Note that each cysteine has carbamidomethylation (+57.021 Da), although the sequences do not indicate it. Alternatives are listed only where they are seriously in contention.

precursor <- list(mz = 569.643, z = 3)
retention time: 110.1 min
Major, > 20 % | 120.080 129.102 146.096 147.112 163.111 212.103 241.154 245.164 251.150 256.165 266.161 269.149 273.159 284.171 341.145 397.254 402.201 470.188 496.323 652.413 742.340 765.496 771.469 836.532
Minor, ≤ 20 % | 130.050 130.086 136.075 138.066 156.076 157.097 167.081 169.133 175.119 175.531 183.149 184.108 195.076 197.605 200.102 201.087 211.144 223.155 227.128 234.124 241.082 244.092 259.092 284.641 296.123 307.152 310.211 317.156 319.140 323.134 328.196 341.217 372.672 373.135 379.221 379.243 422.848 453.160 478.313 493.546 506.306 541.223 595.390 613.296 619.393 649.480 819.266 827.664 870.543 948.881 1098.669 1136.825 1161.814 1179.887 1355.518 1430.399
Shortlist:
#1 [Delta:H(2)C(2)]-VFEPNEEALGVVLHK, probability 0.90
PTMs: an acetaldehyde adduct on the N-terminus
Theoretical neutral mass: 1705.9039 Da
Backbone bonds with an ion: 12 of 14
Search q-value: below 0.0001
Organism: Homo sapiens
Observed mass: 1705.907 Da
Order not fixed by the main ion series: V1-F2, P4-N5
Assignments: 147.112 y(1), 284.171 y(2), 397.254 y(3), 496.323 y(4), 595.390 y(5), 652.413 y(6), 765.496 y(7), 836.532 y(8), 273.159 b(2), 402.201 b(3), 613.296 b(5), 742.340 b(6), 129.102 y(1)-H2O, 130.086 y(1)-NH3, 266.161 y(2)-H2O, 379.243 y(3)-H2O, 478.313 y(4)-H2O, 245.164 a(2), 256.165 int. GVV, 323.134 int. EPN-H2O, 341.145 int. EPN, 341.217 int. ALGV, 373.135 int. NEE, 470.188 int. EPNE, 541.223 int. PNEEA, 120.080 Imm-F

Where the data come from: The sample under study is from Homo sapiens. Conditions of this sample: strain: OCI-AML5; material: cells. Enzyme: trypsin. Setup: Q Exactive HF, HCD.